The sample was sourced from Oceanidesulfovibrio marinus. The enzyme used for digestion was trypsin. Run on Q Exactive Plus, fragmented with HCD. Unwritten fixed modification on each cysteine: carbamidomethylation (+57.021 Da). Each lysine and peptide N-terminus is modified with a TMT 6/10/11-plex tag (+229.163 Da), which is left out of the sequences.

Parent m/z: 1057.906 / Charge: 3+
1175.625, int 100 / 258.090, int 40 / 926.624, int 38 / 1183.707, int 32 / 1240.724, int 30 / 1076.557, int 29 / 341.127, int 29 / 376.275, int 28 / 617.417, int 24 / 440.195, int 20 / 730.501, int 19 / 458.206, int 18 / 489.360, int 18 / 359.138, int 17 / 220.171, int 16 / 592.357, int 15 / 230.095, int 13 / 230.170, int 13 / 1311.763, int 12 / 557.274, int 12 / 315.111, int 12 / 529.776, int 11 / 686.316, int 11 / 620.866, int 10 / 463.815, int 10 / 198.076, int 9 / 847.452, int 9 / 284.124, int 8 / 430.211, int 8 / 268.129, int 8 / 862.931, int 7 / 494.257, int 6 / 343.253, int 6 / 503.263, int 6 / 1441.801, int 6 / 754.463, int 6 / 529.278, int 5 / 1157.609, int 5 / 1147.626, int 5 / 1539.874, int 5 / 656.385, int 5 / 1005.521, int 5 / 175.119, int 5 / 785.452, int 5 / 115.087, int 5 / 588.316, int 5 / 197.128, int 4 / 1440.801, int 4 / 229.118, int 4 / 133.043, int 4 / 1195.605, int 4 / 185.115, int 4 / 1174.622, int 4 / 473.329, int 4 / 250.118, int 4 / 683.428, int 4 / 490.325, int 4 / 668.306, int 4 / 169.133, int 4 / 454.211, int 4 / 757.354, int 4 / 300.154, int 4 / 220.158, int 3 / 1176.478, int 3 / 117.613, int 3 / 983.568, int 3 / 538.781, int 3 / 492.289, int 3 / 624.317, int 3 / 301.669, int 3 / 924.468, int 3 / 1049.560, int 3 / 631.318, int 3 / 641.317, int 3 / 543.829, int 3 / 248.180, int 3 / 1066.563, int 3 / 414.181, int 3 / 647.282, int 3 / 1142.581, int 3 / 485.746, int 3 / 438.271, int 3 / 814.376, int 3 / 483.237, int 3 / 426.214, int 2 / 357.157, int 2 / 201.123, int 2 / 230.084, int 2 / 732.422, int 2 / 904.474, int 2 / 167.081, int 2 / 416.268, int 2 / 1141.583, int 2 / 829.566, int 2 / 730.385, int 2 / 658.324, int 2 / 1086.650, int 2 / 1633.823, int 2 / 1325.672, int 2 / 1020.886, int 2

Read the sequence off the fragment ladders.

Since the precursor at m/z 1057.906 has charge 3+, its neutral mass is 3170.696 Da.

y ladder from the C-terminus, baseline water + proton = 19.018:
y1 376.275: +357.257 = K(+229.16)
y2 489.360: +113.085 = L/I
y3 617.417: +128.057 = Q
y4 730.501: +113.084 = L/I
y5 829.566: +99.065 = V
y6 926.624: +97.058 = P
y7 1086.650: +160.026 = C(+57.02)
y8 1183.707: +97.057 = P
y9 1240.724: +57.017 = G
y10 1311.763: +71.039 = A
y11 1440.801: +129.038 = E
y12 1539.874: +99.073 = V
Last y -> MH+ (whole peptide): 1631.83 = unidentified residues

The b-ion series, read from the N-terminus, with a start of 1.007 (one proton):
b1 343.253: +342.246 = L/I with the terminal +229.16
b2 490.325: +147.072 = F
b4 732.422: +242.097 = tentatively N + Q, order unknown
b5 847.452: +115.030 = D
b6 904.474: +57.022 = G
b7 1005.521: +101.047 = T
b8 1076.557: +71.036 = A
b9 1175.625: +99.068 = V

Joining the ladders at b 1175.625 and y 1539.874: 457.21 = unidentified residues

The steps fix LF(242.097 Da)DGTAV(457.21 Da)VEAGPCPVLQLK, where a mass stands for residues that they leave open. Mass does not tell L from I, so L stands for either.

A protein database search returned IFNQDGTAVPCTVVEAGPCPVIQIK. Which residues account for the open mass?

The gap of 242.097 is NQ, calculated 242.102.
The gap of 457.21 is PC(+57.02)TV, calculated 457.200.
The whole peptide comes to 3170.687 Da, against 3170.696 measured.

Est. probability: 99%
Ions assigned: 376.275 -> y1; 489.360 -> y2; 617.417 -> y3; 730.501 -> y4; 829.566 -> y5; 926.624 -> y6; 463.815 -> y6 2+; 1086.650 -> y7; 543.829 -> y7 2+; 1183.707 -> y8; 592.357 -> y8 2+; 1240.724 -> y9; 620.866 -> y9 2+; 1311.763 -> y10; 656.385 -> y10 2+; 1440.801 -> y11; 1539.874 -> y12; 343.253 -> b1; 490.325 -> b2; 732.422 -> b4; 847.452 -> b5; 904.474 -> b6; 1005.521 -> b7; 1076.557 -> b8; 1175.625 -> b9; 1157.609 -> b9-H2O; 1147.626 -> a9; 169.133 -> VP-CO internal; 197.128 -> VP internal; 201.123 -> TV internal; 229.118 -> VE internal; 230.095 -> PC-CO internal; 258.090 -> PC internal; 300.154 -> VEA internal; 315.111 -> GPC internal; 341.127 -> PCT-H2O internal; 357.157 -> VPC internal; 359.138 -> PCT internal; 438.271 -> PVIQ internal; 454.211 -> PCPV internal; 458.206 -> VPCT internal; 557.274 -> PCTVV internal; 686.316 -> PCTVVE internal; 133.043 -> immonium C(cam); 230.170 -> tag ion; 1441.801 -> y11 isotope